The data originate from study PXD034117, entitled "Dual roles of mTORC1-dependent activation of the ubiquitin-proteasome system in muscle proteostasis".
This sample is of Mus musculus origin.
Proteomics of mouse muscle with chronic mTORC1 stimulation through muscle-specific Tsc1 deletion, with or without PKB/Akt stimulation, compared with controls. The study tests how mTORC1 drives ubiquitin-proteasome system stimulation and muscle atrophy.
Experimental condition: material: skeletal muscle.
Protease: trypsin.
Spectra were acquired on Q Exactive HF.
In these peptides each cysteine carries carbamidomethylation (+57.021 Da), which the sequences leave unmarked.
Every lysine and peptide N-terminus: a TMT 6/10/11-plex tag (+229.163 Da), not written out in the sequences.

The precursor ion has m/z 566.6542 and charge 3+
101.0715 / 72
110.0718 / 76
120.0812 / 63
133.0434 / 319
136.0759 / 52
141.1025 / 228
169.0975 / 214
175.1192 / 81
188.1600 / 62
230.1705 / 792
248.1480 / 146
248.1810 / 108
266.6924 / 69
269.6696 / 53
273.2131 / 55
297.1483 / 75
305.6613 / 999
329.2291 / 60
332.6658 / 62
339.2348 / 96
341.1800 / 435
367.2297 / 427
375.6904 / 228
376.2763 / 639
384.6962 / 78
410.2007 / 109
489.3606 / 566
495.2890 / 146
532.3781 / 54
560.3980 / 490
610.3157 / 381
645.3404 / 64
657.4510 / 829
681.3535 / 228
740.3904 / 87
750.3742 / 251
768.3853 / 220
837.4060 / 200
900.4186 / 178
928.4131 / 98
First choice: HQDASCLPALK, confident
Theoretical neutral mass: 1696.9336 Da; Share of listed intensity explained: 90%; Bonds covered: 10 of 10; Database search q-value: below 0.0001; Species: Mus musculus; Neutral mass: 1696.941 Da; Stretches of unproven order: none
What each peak is:
- imm Q, 101.0715
- imm H, 110.0718
- imm C(cam), 133.0434
- int(PA-CO), 141.1025
- int(PA), 169.0975
- cleaved tag, 230.1705
- b2++, 248.1480
- b3-NH3++, 297.1483
- b3++, 305.6613
- y4++, 329.2291
- b4-NH3++, 332.6658
- a1, 339.2348
- b4++, 341.1800
- b1, 367.2297
- b5-H2O++, 375.6904
- y1, 376.2763
- b5++, 384.6962
- y2, 489.3606
- b2, 495.2890
- y3, 560.3980
- b3, 610.3157
- y4, 657.4510
- b4, 681.3535
- a5, 740.3904
- b5-H2O, 750.3742
- b5, 768.3853
- a6, 900.4186
- b6, 928.4131